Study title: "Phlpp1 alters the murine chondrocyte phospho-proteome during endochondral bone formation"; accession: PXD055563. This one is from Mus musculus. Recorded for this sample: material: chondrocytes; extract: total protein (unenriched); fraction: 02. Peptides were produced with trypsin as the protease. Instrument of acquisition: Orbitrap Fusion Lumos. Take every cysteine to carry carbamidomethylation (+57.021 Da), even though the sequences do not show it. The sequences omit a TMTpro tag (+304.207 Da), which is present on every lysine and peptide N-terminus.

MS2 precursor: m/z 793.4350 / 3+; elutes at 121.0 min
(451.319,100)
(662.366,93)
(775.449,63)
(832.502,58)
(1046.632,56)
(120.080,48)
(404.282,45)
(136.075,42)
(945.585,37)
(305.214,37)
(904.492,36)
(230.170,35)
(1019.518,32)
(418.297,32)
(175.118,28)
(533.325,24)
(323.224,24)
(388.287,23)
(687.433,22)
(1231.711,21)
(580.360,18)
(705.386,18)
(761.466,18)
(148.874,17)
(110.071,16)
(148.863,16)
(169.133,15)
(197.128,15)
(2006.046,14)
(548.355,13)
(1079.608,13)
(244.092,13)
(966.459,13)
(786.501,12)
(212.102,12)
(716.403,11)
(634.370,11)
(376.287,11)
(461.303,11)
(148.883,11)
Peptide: VEELEDQGQTLANVFILR, secure
Mods: only the fixed ones
Intensity explained: 57%
Bonds covered: 13 of 17
Explained peaks: 662.366 = b3, 775.449 = b4, 832.502 = y7, 1046.632 = y9, 120.080 = imm F, 404.282 = b1, 945.585 = y8, 305.214 = tag ion, 904.492 = b5, 1019.518 = b6, 175.118 = y1, 533.325 = b2, 1231.711 = y11, 761.466 = y6, 548.355 = y4, 244.092 = internal DQ, 634.370 = a3, 376.287 = a1